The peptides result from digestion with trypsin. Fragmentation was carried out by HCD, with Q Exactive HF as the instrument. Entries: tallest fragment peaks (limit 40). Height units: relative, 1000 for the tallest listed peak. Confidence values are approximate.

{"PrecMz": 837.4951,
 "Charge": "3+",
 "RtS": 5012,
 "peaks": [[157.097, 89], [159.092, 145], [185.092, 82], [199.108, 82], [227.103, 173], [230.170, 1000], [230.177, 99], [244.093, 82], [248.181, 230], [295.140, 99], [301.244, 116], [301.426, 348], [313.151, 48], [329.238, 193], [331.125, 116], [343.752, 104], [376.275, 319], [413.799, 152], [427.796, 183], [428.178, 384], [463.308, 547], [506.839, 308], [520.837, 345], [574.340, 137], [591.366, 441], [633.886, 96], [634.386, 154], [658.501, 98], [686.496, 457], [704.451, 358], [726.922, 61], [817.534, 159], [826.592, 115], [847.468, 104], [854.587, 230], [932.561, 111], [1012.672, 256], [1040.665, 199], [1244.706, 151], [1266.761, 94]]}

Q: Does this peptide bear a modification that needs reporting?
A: Yes. Present: a TMT 6/10/11-plex tag on the N-terminus, a TMT 6/10/11-plex tag on K2 and a TMT 6/10/11-plex tag on K16.

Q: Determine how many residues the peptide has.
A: Peptide length = 16 residues.

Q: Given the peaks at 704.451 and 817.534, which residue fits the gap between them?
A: The peaks are 113.083 apart, matching leucine or isoleucine (L/I) with residue mass 113.084.

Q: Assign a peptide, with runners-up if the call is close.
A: [+229.1629]-VK[+229.1629]PAWPEPSQDLLQSK[+229.1629]
Estimated confidence: high
Lower-ranked matches: none in contention

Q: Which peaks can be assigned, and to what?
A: 157.097 = internal-PS-CO, 159.092 = imm(W), 185.092 = internal-PS, 199.108 = internal-PE-CO, 227.103 = internal-PE, 230.170 = cleaved tag, 244.093 = internal-QD, 295.140 = internal-PSQ-H2O, 301.244 = a1, 313.151 = internal-PSQ, 329.238 = b1, 331.125 = internal-SQD, 343.752 = b2^2, 376.275 = y1, 427.796 = b4^2, 428.178 = internal-PSQD, 463.308 = y2, 520.837 = b5^2, 591.366 = y3, 633.886 = b7^2, 658.501 = a2, 686.496 = b2, 704.451 = y4, 817.534 = y5, 826.592 = a4, 847.468 = b11^2, 854.587 = b4, 932.561 = y6, 1012.672 = a5, 1040.665 = b5, 1244.706 = y9, 1266.761 = b7

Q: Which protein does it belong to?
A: Coiled-coil domain-containing protein 187 (Ccdc187, Q8C5V8), residues 552 to 567.

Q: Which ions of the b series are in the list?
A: b1, b2, b4, b5, b7 and b11.

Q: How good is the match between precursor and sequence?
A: The m/z calculates to 837.4910, so the error is +4.8 ppm.

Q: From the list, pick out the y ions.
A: y1, y2, y3, y4, y5, y6 and y9.